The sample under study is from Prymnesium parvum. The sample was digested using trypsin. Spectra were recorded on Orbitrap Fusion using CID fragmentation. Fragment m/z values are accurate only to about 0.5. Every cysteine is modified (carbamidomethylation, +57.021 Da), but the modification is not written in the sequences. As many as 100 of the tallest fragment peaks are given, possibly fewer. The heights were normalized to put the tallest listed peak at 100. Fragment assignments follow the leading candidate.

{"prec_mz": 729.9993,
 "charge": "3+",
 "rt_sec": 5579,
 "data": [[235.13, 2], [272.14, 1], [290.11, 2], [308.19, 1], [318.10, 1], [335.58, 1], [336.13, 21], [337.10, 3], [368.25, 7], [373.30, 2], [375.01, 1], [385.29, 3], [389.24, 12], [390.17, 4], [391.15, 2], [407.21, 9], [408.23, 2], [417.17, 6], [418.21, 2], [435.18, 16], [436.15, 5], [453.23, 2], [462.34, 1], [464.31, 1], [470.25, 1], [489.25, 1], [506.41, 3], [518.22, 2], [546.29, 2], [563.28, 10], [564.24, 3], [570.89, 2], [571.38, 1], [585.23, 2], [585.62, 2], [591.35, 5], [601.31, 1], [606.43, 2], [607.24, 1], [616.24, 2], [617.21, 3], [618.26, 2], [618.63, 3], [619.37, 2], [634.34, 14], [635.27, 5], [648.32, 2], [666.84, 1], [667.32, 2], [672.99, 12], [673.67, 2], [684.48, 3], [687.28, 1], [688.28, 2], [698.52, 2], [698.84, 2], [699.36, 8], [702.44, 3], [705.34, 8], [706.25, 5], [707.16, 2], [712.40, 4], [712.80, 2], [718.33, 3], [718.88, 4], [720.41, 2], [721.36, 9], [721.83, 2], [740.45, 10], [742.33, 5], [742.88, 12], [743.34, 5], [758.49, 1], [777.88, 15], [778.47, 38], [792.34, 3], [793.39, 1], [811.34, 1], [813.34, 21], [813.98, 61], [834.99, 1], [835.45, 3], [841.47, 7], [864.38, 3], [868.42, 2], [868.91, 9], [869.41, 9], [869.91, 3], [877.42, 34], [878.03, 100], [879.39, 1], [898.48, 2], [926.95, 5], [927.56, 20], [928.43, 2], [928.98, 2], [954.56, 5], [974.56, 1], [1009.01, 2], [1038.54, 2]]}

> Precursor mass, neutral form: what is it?
By the relation M = (m/z − 1.00728) × 3, M is 2186.976 Da.

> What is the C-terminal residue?
Lysine (K).

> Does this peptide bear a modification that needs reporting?
No, there is none to report.

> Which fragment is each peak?
336.13: b3+
407.21: a4+
417.17: b4-H2O+
418.21: b4-H2O+ iso1
435.18: b4+
436.15: b4+ iso1
563.28: b5+
564.24: b5+ iso1
591.35: y5+
616.24: b6-H2O+
634.34: b6+
635.27: b6+ iso1
648.32: y6+
672.99: y19+++
688.28: b7-NH3+
705.34: b7+
706.25: b7+ iso1
742.33: y14++
777.88: y15++
792.34: b8+
793.39: b8+ iso1
813.34: y16++
877.42: y17++
926.95: y18++

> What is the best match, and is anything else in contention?
GDYVQAASNAASELYGYGHSK (firm)

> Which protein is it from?
Uncharacterized protein (AB1Y20_011375, A0AB34IPZ0), residues 257 to 277.